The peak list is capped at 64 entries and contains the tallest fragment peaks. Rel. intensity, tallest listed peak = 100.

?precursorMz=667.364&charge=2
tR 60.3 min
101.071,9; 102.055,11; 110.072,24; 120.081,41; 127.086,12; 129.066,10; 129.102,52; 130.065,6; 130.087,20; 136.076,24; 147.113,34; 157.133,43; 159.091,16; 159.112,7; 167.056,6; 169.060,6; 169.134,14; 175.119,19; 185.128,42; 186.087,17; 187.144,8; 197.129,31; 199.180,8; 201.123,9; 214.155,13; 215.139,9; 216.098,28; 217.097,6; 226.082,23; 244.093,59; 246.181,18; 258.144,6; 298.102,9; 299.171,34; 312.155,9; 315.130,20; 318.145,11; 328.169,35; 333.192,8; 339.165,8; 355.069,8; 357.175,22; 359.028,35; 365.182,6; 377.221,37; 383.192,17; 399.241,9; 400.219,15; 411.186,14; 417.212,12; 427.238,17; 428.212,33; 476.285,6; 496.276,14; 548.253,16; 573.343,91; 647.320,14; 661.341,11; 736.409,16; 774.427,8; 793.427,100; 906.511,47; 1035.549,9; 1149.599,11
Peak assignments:
| m/z | ion |
|---|---|
| 147.113 | y1 |
| 246.181 | y2 |
| 377.221 | y3 |
| 476.285 | y4 |
| 573.343 | y5 |
| 736.409 | y6 |
| 793.427 | y7 |
| 906.511 | y8 |
| 1035.549 | y9 |
| 1149.599 | y10 |
| 185.128 | b2 |
| 299.171 | b3 |
| 428.212 | b4 |
| 129.102 | y1-H2O |
| 130.087 | y1-NH3 |
| 411.186 | b4-NH3 |
| 157.133 | a2 |
| 400.219 | a4 |
| 169.134 | PV-CO internal |
| 186.087 | AN internal |
| 197.129 | PV internal |
| 216.098 | NE-CO internal |
| 226.082 | NE-H2O internal |
| 244.093 | NE internal |
| 315.130 | ANE internal |
| 318.145 | GYP internal |
| 328.169 | PVM internal |
| 339.165 | NEI-H2O internal |
| 357.175 | NEI internal |
| 417.212 | GYPV internal |
| 427.238 | PVMV internal |
| 102.055 | immonium E |
| 136.076 | immonium Y |
Shortlist: {"LANEIGYPVMVK": "almost certain, 99%"}
Modified residues: none; Elemental formula: C61H100N14O17S; Matched intensity: 71%; Bonds covered: 10 of 11; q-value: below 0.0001; Source protein: Propionyl-CoA carboxylase alpha chain, mitochondrial (DPMN_138067, A0A9D4JEA1); Species: Dreissena polymorpha; Neutral mass: 1332.713 Da; Residues the ladder does not order: L1-A2

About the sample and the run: Species: Dreissena polymorpha. Protease for the digest: trypsin. The instrument was Q Exactive.